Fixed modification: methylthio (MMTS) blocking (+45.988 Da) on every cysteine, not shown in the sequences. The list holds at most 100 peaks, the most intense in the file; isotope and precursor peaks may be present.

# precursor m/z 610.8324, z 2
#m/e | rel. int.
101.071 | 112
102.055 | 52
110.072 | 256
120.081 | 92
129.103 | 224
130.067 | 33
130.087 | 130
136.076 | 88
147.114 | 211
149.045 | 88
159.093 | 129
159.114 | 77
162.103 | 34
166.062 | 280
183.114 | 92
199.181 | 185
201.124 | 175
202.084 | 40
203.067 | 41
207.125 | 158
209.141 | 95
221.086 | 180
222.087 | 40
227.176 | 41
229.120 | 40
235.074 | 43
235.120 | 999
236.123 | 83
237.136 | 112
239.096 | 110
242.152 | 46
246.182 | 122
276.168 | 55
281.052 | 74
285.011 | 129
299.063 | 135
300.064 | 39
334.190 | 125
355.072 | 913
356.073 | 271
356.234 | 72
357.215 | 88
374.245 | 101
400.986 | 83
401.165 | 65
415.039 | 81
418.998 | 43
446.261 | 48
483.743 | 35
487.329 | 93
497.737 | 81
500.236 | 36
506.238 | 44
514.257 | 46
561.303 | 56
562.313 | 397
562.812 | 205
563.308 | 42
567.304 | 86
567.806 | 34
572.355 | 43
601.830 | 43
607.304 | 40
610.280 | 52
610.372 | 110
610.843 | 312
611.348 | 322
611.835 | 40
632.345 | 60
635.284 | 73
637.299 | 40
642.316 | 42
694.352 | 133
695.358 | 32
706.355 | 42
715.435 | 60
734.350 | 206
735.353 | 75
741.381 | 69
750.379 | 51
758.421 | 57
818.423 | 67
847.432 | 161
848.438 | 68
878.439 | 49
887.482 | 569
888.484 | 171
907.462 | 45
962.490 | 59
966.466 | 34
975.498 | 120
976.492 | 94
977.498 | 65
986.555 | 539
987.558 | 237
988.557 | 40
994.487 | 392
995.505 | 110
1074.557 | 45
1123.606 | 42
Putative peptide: PHVGDEVIQVK
Certainty: almost certain, 99%
Could also be: none close
Modifications: none; Calculated monoisotopic mass: 1219.6561 Da; Explained intensity: 51%; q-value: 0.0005; From protein: Translation initiation factor IF-2, mitochondrial (IFM1, P25038); Cleavage: one end was not made by the enzyme; Residues whose order the peaks leave open: G4-D5
Interpreted peaks: 235.12 b2 | 887.48 y8 | 986.56 y9 | 562.31 y10^2 | 110.07 imm(H) | 987.56 y9 M+1 | 129.10 y1-H2O | 147.11 y1 | 734.35 b7 | 562.81 y10^2 M+1 | 201.12 int EV-CO | 888.48 y8 M+1 | 847.43 b8 | 207.13 a2 | 130.09 y1-NH3 | 334.19 b3 | 246.18 y2 | 975.50 b9 | 237.14 int HV | 101.07 imm(Q) | 374.25 y3 | 209.14 int HV-CO | 487.33 y4 | 357.22 y3-NH3 | 236.12 b2 M+1 | 735.35 b7 M+1 | 635.28 b6 | 356.23 y3-H2O | 848.44 b8 M+1 | 401.17 int VGDE | 715.44 y6 | 102.06 imm(E) | 242.15 int IQ | 1074.56 b10 | 506.24 b5 | 601.83 precursor-H2O^2 | 706.36 a7 | 563.31 y10^2 M+2 | 1123.61 y10 | 229.12 int EV | 988.56 y9 M+2

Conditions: Source species: Saccharomyces cerevisiae. Experimental condition: material: mitochondria; method: Orbitrap Exploris 480, DDA positive mode. Cleavage enzyme: trypsin.